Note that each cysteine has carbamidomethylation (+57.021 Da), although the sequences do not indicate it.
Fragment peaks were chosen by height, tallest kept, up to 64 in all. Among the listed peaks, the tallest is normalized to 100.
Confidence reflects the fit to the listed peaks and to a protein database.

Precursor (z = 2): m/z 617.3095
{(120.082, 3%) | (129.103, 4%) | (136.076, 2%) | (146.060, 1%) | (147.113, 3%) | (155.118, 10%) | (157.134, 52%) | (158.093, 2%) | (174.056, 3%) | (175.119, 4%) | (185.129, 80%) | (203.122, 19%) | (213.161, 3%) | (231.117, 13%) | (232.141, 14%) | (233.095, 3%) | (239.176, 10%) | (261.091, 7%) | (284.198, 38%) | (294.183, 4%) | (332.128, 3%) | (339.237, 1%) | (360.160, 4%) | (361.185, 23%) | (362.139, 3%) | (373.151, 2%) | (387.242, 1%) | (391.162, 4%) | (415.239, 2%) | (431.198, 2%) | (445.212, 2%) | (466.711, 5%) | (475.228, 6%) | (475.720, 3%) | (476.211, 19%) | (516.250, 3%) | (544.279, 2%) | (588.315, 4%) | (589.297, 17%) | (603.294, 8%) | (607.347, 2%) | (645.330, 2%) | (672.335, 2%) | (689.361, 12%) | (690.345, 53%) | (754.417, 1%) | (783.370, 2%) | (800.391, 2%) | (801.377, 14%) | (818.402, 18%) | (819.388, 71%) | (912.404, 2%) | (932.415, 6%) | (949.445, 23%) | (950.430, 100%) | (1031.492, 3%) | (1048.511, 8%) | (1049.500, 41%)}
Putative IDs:
* ALVMETLN(deam)EGR (0.90)
Molecular formula: C51H88N14O19S; Theoretical neutral mass: 1232.6071 Da; Explained intensity: 81%; Backbone bonds with an ion: 9 of 10; Protein match: RUS family member 1 (RUSF1, Q96GQ5); Protein positions: 281-291; Taxon: Homo sapiens; Neutral mass: 1232.604 Da; Residues the ladder does not order: A1-L2
Matched peaks: 157.134 = a2; 158.093 = y1-NH3; 175.119 = y1; 185.129 = b2; 203.122 = int. VM-CO; 213.161 = int. LV; 231.117 = int. VM; 232.141 = y2; 233.095 = int. ME-CO; 261.091 = int. ME; 284.198 = b3; 360.160 = int. VME; 361.185 = y3; 362.139 = int. MET; 387.242 = a4; 415.239 = b4; 466.711 = y8-H2O 2+; 475.720 = y8 2+; 476.211 = y4; 516.250 = y9-H2O 2+; 544.279 = b5; 589.297 = y5; 645.330 = b6; 672.335 = y6-H2O; 690.345 = y6; 801.377 = y7-H2O; 819.388 = y7; 932.415 = y8-H2O; 950.430 = y8; 1031.492 = y9-H2O; 1049.500 = y9

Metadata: Sample from Homo sapiens. Protease used: trypsin. MS2 fragmentation method: HCD.